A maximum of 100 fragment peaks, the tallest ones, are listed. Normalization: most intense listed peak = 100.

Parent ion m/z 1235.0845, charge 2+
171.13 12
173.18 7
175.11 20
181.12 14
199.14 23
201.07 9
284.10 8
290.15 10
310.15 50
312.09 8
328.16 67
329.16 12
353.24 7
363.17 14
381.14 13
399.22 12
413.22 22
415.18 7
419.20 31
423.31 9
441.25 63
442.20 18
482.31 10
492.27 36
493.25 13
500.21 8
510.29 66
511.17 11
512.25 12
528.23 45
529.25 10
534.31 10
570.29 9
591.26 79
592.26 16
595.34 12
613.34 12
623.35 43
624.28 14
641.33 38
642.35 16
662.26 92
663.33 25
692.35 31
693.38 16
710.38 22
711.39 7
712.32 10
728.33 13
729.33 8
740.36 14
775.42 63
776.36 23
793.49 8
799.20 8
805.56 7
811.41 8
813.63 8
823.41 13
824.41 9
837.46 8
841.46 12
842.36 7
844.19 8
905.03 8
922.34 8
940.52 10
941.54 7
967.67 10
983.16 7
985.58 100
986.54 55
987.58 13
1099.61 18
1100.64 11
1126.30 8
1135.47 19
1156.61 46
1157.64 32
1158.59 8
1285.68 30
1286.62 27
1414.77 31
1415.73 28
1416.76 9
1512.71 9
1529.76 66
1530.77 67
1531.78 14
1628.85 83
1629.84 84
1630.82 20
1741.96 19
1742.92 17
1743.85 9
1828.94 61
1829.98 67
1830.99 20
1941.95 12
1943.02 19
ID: EAPTEISIVDEEGNPILAGDEDR (0.99)
Elemental formula: C103H165N27O43; Calculated mass: 2468.1555 Da; Intensity explained: 69%; Cleavages seen: 19 of 22; From protein: Glycoside hydrolase family 43 (Ccel_2614, B8I6V0); Position in protein: 200-222; Observed mass: 2468.154 Da; Residues the ladder does not order: E1-A2, P3-T4, P15-I16
Labelled peaks:
173.18	a2
175.11	y1
201.07	b2
290.15	y2
381.14	b4-H2O
399.22	b4
419.20	y3
500.21	a5
510.29	b5-H2O
511.17	b5-H2O M+1
528.23	b5
529.25	b5 M+1
534.31	y4
591.26	y5
592.26	y5 M+1
613.34	a6
623.35	b6-H2O
624.28	b6-H2O M+1
641.33	b6
642.35	b6 M+1
662.26	y6
663.33	y6 M+1
710.38	b7-H2O
728.33	b7
729.33	b7 M+1
775.42	y7
776.36	y7 M+1
823.41	b8-H2O
824.41	b8-H2O M+1
841.46	b8
842.36	b8 M+1
940.52	b9
941.54	b9 M+1
985.58	y9
986.54	y9 M+1
1099.61	y10
1100.64	y10 M+1
1126.30	y21-H2O++
1156.61	y11
1157.64	y11 M+1
1285.68	y12
1286.62	y12 M+1
1414.77	y13
1415.73	y13 M+1
1512.71	y14-NH3
1529.76	y14
1530.77	y14 M+1
1628.85	y15
1629.84	y15 M+1
1741.96	y16
1742.92	y16 M+1
1828.94	y17
1829.98	y17 M+1
1941.95	y18

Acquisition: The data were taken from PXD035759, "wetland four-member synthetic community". The sample: organism: Ruminiclostridium cellulolyticum + Desulfovibrio vulgaris + Methanospirillum hungatei + Methanosaeta concilii; strain: H10 + Hildenborough + JF-1 + GP6; material: cells (quad-culture cell pellet); medium: modified VM medium with 10 g/L cellulose. The protein sample was treated with trypsin for digestion. For these measurements the instrument was LTQ Orbitrap Elite and fragmentation was done by HCD. Fragment tolerance: 0.5 m/z.